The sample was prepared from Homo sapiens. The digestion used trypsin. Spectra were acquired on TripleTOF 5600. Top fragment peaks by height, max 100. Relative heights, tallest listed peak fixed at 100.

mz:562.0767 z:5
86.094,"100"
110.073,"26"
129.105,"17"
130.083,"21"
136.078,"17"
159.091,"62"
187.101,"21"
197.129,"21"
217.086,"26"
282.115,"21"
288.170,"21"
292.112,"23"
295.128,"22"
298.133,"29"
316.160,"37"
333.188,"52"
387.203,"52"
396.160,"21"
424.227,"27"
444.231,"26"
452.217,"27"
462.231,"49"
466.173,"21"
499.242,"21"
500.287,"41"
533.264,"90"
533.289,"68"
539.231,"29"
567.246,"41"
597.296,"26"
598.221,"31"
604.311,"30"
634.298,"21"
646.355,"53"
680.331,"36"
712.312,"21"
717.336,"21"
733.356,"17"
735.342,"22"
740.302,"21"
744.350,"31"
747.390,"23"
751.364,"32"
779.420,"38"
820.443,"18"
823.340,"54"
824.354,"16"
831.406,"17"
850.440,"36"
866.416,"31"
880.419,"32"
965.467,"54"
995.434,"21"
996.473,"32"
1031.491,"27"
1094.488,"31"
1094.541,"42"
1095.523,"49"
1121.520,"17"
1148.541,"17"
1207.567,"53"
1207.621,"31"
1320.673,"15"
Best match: VDTVNHLADELINSGHSDAATIAEWK - high
PTMs: none
Formula: C121H188N34O43
Theoretical neutral mass: 2805.3570 Da
Explained intensity: 37%
Bond coverage: 10 of 25
Protein: Spectrin beta chain, non-erythrocytic 1 (SPTBN1, Q01082)
Organism: Homo sapiens
Observed mass: 2805.347 Da
What each peak is: immonium L/I = 86.094 | immonium H = 110.073 | immonium W = 159.091 | y2-17 = 316.160 | y2 = 333.188 | internal NSGH = 396.160 | y3-18 = 444.231 | y3 = 462.231 | y4 = 533.264 | b11(2+) = 604.311 | y12-18(2+) = 634.298 | y5 = 646.355 | y14-17(2+) = 735.342 | y6 = 747.390 | b7 = 779.420 | b8 = 850.440 | b9 = 965.467 | b12 = 1320.673